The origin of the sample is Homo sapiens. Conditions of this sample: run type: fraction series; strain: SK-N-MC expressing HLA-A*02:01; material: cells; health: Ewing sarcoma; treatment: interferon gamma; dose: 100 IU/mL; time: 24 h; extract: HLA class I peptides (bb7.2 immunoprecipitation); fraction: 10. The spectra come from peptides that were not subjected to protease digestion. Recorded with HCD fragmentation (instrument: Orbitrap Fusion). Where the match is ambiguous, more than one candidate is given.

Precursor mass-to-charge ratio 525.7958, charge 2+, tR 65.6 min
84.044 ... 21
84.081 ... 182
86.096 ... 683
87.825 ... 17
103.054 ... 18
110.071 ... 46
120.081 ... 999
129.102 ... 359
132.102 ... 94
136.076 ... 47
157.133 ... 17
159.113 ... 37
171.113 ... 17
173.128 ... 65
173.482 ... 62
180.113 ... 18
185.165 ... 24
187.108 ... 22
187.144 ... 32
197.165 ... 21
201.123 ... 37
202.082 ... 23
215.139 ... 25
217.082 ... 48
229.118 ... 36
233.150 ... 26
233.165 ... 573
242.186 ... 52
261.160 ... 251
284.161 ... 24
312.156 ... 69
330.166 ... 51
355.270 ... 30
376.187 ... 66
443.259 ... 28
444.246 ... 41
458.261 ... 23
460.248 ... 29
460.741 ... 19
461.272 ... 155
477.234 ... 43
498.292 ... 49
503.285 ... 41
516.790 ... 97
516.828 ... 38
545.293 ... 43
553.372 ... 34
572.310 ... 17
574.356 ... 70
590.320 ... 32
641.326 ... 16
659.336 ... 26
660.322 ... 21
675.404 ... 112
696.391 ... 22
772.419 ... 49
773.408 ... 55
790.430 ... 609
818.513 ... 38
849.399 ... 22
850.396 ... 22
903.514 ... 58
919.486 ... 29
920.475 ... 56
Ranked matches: {"FLDTIKSNL": 0.99}
Modified residues: none | Formula: C48H79N11O15 | Explained intensity: 77% | Source protein: Isocitrate dehydrogenase [NADP], mitochondrial (IDH2, P48735) | Location: 437-445 | Order not fixed by the main ion series: K6-N8
Interpreted peaks:
ion	m/z
K-17 immonium	84.081
L/I immonium	86.096
F immonium	120.081
y1	132.102
int(TI-28)	187.144
int(SN)	202.082
int(TI)	215.139
int(DT)	217.082
y2-17	229.118
a2	233.165
int(IK)	242.186
b2	261.160
int(LDT-18)	312.156
int(LDT)	330.166
b3	376.187
y4-18	443.259
y4-17	444.246
int(DTIK)	458.261
b8(2+)	460.248
y4	461.272
b4	477.234
precursor-18(2+)	516.790
b5-18	572.310
y5	574.356
b5	590.320
y6	675.404
y7-18	772.419
y7-17	773.408
y7	790.430
y8	903.514
b8	919.486